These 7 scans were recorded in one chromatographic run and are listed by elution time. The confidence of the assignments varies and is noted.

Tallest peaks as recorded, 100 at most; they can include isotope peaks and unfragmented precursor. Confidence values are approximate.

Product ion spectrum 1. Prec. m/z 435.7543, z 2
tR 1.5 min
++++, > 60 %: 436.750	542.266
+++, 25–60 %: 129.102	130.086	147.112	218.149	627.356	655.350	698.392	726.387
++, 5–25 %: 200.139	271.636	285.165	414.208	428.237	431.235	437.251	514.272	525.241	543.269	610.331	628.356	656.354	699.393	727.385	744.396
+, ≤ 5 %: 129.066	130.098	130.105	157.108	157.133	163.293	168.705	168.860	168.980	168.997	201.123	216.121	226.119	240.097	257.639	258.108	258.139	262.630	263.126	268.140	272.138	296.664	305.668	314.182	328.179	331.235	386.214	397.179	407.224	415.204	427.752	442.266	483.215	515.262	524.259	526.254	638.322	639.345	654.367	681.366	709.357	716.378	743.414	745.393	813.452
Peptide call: not identified
Measured neutral mass: 869.494 Da

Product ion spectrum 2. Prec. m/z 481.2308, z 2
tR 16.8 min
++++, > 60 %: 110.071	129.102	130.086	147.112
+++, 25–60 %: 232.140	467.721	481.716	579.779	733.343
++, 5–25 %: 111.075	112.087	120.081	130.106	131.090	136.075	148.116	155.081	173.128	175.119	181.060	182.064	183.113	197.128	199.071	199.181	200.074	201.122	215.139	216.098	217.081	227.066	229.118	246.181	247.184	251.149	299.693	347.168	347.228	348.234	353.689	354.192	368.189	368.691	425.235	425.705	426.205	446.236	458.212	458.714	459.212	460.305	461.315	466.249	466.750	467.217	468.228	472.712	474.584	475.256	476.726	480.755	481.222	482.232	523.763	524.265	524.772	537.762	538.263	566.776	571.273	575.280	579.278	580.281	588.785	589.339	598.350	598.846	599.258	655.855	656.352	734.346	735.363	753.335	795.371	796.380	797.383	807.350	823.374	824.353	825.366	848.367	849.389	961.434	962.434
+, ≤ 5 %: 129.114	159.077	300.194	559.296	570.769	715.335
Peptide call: unassigned
Measured neutral mass: 960.447 Da

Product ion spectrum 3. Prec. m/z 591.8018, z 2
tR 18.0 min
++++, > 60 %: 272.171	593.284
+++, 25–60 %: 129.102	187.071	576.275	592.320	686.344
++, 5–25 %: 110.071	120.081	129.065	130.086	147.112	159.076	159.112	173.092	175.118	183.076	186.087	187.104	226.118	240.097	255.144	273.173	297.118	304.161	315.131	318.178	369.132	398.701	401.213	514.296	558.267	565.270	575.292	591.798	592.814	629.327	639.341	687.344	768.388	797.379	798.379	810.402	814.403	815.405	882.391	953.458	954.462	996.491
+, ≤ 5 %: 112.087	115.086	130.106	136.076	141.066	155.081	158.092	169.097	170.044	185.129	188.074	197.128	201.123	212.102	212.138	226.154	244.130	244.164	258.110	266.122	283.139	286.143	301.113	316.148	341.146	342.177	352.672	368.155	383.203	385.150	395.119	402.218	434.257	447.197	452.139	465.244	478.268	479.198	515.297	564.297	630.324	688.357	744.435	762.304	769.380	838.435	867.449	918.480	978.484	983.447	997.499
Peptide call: SVEVEGYGSKK
Confidence: fairly confident
Other possibilities: none
Precursor mass error: -3.2 ppm; Bond coverage: 5 of 10; Measured neutral mass: 1181.589 Da
Ion assignments:
147.11,y1
639.34,y6
768.39,y7
867.45,y8
996.49,y9
187.10,b2
316.15,b3
129.10,y1-H2O
130.09,y1-NH3
978.48,y9-H2O
169.10,b2-H2O
159.11,a2
591.80,parent 2+
136.08,immonium Y
130.11,y1-H2O isotope
997.50,y9 isotope

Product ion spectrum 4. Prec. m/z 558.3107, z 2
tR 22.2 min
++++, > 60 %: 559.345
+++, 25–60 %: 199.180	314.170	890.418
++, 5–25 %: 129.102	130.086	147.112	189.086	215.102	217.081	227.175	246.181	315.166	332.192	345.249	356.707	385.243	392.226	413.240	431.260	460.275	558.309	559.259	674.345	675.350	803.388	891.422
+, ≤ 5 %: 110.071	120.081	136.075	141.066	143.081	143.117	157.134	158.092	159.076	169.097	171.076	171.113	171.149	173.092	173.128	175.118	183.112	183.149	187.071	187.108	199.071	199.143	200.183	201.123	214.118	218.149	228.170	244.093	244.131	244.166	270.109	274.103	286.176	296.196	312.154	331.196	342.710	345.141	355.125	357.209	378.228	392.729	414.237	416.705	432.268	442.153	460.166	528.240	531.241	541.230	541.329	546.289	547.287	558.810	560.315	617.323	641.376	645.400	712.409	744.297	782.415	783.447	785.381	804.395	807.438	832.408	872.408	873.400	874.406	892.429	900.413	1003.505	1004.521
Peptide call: unidentified
Measured neutral mass: 1114.607 Da

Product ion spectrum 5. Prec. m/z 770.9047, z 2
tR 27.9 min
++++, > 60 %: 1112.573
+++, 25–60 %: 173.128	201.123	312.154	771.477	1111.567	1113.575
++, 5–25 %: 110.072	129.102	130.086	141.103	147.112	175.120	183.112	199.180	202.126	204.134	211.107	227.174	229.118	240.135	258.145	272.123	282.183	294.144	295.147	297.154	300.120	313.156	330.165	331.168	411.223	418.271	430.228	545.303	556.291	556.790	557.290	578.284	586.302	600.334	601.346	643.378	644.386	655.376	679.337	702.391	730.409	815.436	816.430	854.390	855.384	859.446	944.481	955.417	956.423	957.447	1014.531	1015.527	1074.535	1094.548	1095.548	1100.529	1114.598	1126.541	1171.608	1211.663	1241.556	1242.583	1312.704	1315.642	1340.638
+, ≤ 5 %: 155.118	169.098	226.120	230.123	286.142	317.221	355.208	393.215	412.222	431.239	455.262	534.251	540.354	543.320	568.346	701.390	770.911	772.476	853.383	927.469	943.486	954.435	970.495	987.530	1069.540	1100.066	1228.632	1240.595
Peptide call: unassigned
Measured neutral mass: 1539.795 Da

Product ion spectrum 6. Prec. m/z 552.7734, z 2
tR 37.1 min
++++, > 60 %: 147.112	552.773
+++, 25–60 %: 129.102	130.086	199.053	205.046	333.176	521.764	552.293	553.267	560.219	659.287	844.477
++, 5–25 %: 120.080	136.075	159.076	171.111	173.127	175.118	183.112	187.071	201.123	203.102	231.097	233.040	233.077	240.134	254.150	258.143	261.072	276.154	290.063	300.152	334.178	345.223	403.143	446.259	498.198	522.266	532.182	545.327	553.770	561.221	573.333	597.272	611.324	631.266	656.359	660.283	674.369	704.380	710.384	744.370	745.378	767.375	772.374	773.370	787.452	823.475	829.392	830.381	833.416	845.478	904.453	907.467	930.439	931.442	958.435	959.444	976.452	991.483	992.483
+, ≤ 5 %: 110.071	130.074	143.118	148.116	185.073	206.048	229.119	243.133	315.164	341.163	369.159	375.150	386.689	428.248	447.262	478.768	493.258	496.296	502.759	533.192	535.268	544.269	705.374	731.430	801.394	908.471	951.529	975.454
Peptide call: unassigned
Measured neutral mass: 1103.532 Da

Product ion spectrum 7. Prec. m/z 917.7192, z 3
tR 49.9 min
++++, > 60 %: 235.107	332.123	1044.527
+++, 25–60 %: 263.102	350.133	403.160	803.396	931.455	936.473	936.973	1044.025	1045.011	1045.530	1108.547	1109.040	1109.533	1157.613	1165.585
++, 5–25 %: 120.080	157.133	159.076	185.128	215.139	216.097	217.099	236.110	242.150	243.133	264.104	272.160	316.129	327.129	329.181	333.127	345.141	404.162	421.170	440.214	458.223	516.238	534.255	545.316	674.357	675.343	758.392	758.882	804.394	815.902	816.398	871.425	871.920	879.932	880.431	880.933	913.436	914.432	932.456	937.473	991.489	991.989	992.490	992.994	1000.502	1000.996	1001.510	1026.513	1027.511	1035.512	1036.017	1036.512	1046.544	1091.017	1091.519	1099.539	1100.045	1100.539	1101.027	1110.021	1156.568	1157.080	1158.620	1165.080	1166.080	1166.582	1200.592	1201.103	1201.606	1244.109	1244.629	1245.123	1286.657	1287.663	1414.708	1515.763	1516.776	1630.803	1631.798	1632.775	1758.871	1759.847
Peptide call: no confident match
Measured neutral mass: 2750.136 Da
A peptide near this m/z would explain some peaks: DFSALESQLQDTQELLQEENRQK, charge 3, m/z 917.11; its peaks: b2 263.10, b3 350.13, b4 421.17, b5 534.26, y4 545.32, y5 674.36, y6 803.40, y7 931.46, y13 1630.80, y14 1758.87

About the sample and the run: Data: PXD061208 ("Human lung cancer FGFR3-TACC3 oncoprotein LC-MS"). This one is from Homo sapiens. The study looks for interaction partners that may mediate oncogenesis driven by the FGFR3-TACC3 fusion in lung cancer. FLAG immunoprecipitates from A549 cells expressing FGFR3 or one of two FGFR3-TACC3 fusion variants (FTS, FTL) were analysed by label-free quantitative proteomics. Sample conditions: strain: A549; material: cell lysate immunoprecipitate; genotype: FGFR3 overexpression; extract: anti-FLAG immunoprecipitation. Cleaved with trypsin. Mass spectrometer Orbitrap Exploris 480, fragmentation HCD.